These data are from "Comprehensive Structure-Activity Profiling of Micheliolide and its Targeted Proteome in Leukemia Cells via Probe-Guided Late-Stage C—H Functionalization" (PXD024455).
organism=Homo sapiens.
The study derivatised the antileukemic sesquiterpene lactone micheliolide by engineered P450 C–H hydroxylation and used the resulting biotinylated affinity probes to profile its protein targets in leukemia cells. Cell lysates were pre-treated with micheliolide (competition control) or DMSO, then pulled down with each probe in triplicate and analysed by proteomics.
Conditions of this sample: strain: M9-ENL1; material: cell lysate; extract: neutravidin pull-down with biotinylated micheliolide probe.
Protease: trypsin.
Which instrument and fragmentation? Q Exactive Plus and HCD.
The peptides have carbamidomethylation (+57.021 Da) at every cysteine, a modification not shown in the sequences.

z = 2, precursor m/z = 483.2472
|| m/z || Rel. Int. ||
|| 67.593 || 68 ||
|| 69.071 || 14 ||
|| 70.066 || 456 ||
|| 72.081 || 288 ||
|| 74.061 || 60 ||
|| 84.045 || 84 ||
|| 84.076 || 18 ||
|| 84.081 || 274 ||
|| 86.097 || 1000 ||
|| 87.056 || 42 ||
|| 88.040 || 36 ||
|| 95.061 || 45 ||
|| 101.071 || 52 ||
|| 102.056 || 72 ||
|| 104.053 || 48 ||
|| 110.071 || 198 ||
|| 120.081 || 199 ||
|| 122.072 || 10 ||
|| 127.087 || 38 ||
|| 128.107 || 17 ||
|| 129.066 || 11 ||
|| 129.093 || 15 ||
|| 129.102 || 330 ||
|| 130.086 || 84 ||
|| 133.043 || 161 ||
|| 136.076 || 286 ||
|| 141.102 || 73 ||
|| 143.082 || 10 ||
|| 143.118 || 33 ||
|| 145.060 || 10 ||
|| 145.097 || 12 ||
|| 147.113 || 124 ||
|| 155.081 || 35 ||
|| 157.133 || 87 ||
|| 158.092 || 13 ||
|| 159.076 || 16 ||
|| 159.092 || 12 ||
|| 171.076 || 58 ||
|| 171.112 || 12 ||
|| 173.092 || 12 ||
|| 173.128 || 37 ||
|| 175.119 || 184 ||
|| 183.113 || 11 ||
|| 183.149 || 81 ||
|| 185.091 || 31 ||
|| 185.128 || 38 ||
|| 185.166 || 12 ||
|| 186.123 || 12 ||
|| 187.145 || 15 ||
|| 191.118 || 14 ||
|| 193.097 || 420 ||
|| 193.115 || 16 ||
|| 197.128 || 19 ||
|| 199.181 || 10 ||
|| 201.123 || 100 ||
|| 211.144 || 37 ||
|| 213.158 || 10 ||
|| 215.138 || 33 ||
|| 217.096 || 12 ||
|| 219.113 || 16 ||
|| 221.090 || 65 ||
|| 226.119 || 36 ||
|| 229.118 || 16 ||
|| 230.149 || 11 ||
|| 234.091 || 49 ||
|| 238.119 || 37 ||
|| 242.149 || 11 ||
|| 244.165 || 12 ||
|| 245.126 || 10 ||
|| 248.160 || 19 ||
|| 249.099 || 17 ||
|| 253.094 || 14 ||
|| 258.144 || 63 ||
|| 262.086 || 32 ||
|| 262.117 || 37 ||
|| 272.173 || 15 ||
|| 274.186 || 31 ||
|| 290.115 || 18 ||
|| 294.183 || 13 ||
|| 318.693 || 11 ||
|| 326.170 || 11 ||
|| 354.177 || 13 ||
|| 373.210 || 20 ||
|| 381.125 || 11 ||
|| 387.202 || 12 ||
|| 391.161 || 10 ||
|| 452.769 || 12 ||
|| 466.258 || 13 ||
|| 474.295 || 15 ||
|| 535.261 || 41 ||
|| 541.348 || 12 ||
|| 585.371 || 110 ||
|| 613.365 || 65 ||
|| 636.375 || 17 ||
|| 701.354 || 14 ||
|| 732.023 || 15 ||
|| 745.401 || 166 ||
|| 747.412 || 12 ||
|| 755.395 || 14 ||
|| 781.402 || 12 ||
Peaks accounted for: 175.119 y1 +R, 274.186 y2 +V, 585.371 y5 +TPL, 745.401 y6 +C, 373.210 y6^2, 221.090 b2 +GY, 381.125 b3 +C, 158.092 y1-NH3, 193.097 a2, 183.149 PL-CO internal, 185.166 LV-CO internal, 211.144 PL internal, 213.158 LV internal, 234.091 CT-CO internal, 262.086 CT internal, 70.066 P immonium, 72.081 V immonium, 74.061 T immonium, 86.097 L/I immonium, 133.043 C(cam) immonium, 136.076 Y immonium
Top candidate: GYCTPLVR
Probability correct: 80%
Not ruled out: other, 20%
Neutral mass: 964.480 Da